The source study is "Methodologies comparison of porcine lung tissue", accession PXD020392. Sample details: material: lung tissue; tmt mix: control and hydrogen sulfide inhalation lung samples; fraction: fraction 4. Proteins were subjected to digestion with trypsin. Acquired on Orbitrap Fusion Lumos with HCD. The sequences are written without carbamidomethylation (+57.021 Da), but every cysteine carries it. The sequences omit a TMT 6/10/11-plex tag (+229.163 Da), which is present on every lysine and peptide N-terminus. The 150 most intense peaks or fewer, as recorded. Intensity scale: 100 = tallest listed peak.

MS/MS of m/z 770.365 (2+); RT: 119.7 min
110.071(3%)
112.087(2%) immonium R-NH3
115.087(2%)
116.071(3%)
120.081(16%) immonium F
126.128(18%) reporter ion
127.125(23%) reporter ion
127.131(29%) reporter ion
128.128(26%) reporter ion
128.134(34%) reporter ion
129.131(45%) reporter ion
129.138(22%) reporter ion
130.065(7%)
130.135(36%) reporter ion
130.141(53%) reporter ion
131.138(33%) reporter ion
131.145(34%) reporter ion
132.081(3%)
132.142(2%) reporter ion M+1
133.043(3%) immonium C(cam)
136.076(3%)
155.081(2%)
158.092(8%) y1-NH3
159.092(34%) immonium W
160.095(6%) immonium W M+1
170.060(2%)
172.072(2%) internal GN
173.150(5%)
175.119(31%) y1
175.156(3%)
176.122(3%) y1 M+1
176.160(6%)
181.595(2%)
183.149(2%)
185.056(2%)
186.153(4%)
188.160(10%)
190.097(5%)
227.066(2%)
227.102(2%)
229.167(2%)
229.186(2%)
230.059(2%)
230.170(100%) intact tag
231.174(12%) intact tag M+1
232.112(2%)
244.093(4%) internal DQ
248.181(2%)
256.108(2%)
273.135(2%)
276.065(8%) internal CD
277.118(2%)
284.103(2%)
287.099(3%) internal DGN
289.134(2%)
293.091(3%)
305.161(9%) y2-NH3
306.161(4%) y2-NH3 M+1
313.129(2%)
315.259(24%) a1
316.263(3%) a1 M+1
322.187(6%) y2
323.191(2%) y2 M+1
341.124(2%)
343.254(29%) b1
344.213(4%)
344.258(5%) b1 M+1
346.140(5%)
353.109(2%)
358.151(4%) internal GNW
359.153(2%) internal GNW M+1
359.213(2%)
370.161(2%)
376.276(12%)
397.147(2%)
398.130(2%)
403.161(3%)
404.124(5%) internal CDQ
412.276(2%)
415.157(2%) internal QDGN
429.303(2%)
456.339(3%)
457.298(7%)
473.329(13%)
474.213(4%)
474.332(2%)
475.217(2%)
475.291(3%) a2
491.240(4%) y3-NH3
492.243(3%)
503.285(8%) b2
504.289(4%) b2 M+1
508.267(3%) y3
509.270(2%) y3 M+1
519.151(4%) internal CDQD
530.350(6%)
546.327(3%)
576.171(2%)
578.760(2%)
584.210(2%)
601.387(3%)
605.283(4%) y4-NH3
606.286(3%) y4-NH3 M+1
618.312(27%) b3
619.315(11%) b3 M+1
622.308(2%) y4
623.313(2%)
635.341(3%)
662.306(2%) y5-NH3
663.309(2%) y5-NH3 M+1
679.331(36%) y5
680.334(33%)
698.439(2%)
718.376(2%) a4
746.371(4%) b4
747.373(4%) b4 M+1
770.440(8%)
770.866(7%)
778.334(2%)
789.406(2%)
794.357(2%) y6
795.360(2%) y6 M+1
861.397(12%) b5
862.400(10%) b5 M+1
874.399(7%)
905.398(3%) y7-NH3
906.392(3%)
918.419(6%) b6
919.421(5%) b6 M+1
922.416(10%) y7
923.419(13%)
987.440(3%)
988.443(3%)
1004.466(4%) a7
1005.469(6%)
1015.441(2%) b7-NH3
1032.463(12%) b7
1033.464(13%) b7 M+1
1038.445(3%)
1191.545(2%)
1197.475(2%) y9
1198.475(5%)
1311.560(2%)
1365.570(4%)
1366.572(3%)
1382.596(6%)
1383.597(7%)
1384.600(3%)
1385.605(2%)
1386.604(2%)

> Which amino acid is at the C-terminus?
Arginine, symbol R.

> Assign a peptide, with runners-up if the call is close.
{"ICDQDGNWFR": "99%"}

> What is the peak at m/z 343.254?
The identity of the m/z 343.254 peak is b1: the first residue (I), charge 1+.

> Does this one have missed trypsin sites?
No, none.